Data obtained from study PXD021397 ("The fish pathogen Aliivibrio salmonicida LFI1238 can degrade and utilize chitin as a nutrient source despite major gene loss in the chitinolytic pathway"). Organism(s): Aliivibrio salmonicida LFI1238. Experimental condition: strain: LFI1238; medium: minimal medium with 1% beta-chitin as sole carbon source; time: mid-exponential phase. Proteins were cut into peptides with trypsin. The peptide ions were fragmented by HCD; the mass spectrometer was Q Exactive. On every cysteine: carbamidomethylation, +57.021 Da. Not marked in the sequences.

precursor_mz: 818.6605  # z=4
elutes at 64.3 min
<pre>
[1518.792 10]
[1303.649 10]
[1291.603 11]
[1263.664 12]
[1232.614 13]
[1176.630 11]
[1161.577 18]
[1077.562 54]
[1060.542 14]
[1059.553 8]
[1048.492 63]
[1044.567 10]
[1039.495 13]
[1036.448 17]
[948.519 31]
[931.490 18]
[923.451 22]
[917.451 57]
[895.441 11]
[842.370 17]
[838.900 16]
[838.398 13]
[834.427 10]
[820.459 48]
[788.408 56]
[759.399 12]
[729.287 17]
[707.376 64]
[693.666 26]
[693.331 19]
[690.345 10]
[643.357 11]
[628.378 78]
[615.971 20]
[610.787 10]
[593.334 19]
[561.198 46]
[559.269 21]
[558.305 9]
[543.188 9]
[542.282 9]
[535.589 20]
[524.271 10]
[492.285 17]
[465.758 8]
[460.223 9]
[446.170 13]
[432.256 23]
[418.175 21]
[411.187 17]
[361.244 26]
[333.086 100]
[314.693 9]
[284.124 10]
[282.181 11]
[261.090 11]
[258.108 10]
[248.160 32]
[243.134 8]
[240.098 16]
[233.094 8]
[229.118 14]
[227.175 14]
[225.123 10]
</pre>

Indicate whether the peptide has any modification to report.
No, there is none to report.

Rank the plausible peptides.
CGDIDPAIIFHLHDALGYSVEQINTMLTK 99%

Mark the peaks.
{"248.16": "y2", "361.24": "y3", "492.29": "y4", "593.33": "y5", "707.38": "y6", "820.46": "y7", "948.52": "y8", "1077.56": "y9", "1176.63": "y10", "1263.66": "y11", "333.09": "b3", "446.17": "b4", "561.20": "b5", "729.29": "b7", "842.37": "b8", "535.59": "b14^3+", "838.40": "b15^2+", "559.27": "b15^3+", "923.45": "b17^2+", "615.97": "b17^3+", "1048.49": "b19^2+", "690.35": "y6-NH3", "931.49": "y8-NH3", "465.76": "y8-H2O^2+", "1059.55": "y9-H2O", "1060.54": "y9-NH3", "543.19": "b5-H2O", "1039.50": "b19-H2O^2+", "418.18": "a4", "227.18": "int. II", "229.12": "int. DI", "233.09": "int. TM", "240.10": "int. EQ-H2O", "258.11": "int. EQ", "282.18": "int. PAI", "284.12": "int. DPA", "460.22": "int. INTM", "838.90": "b15^2+ iso1"}
Probable second peptide in the scan: ELEGLSYEDIAAIMECPVGTVR, charge 3, m/z 818.06; its peaks: b2 243.13, y4 432.26, b5 542.28, y6 628.38, y7 788.41, y8 917.45, b9 1036.45, y10 1161.58, y11 1232.61, b12 1291.60, y12 1303.65